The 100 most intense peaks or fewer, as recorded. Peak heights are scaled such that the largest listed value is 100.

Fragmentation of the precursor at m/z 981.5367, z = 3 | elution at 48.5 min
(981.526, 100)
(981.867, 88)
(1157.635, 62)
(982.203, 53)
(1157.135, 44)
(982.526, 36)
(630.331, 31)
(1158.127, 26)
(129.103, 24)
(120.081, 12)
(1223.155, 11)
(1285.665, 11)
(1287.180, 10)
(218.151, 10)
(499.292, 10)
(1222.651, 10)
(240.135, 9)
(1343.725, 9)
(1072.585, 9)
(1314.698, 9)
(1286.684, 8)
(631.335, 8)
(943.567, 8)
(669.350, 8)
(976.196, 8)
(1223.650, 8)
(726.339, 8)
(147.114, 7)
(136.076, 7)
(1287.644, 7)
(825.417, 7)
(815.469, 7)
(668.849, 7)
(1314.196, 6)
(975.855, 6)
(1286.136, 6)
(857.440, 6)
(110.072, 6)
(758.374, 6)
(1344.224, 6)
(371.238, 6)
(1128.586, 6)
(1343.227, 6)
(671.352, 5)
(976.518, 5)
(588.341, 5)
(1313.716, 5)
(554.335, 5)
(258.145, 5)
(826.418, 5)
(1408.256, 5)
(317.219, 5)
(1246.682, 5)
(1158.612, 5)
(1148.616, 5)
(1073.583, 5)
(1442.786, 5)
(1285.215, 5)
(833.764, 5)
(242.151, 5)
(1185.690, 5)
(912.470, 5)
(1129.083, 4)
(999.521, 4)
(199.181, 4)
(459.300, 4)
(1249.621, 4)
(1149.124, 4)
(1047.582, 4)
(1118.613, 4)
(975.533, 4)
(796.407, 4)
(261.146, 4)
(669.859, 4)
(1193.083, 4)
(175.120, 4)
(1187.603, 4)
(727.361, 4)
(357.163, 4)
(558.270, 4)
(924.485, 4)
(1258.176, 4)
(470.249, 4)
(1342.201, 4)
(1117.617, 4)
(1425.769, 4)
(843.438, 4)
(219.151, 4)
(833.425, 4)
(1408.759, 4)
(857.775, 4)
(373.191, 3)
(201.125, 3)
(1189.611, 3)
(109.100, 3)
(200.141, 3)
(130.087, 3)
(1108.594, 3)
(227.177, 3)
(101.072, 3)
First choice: KEIGAMPGQFQLSLQELEKQVEAAVAK - 99%
Intensity explained: 72%
Bond coverage: 19 of 26
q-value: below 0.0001
Protein: Delta-aminolevulinic acid dehydratase (hemB, Q72DS3)
Location: 46-72
Taxon: Nitratidesulfovibrio vulgaris
Explained peaks: 101.072 Imm-Q, 120.081 Imm-F, 129.103 y1-H2O, 130.087 y1-NH3, 147.114 y1, 200.141 y2-H2O, 201.125 y2-NH3, 218.151 y2, 240.135 b2-H2O, 242.151 internal-QL, 258.145 b2, 317.219 y3, 357.163 internal-GAMP, 373.191 internal-IGAM, 459.300 y5, 499.292 b5, 558.270 internal-PGQFQ, 588.341 y6, 630.331 b6, 631.335 b6+i, 671.352 internal-PGQFQL, 815.469 y8, 912.470 b9, 943.567 y9, 975.533 prec-H2O^3, 975.855 prec-NH3^3, 976.196 prec-NH3^3+i, 981.526 prec^3, 981.867 prec^3+i, 982.203 prec^3+2i, 1072.585 y10, 1073.583 y10+i, 1108.594 y20^2, 1128.586 b20^2, 1129.083 b20^2+i, 1148.616 y21-NH3^2, 1149.124 y21-NH3^2+i, 1157.135 y21^2, 1157.635 y21^2+i, 1158.127 y21^2+2i, 1185.690 y11, 1187.603 b11, 1222.651 y22^2, 1223.155 y22^2+i, 1223.650 y22^2+2i, 1258.176 y23^2, 1286.684 y24^2, 1287.180 y24^2+i, 1343.227 y25^2, 1343.725 y25^2+i, 1344.224 y25^2+2i, 1425.769 y13-NH3, 1442.786 y13

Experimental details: Species in the dataset: Nitratidesulfovibrio vulgaris str. Hildenborough and Methanococcus maripaludis S2. The sample: material: whole cells; medium: CCMA medium, anaerobic, 37 °C; time: stationary phase. Proteins were subjected to digestion with trypsin. Instrument and fragmentation method: Orbitrap Exploris 480, HCD.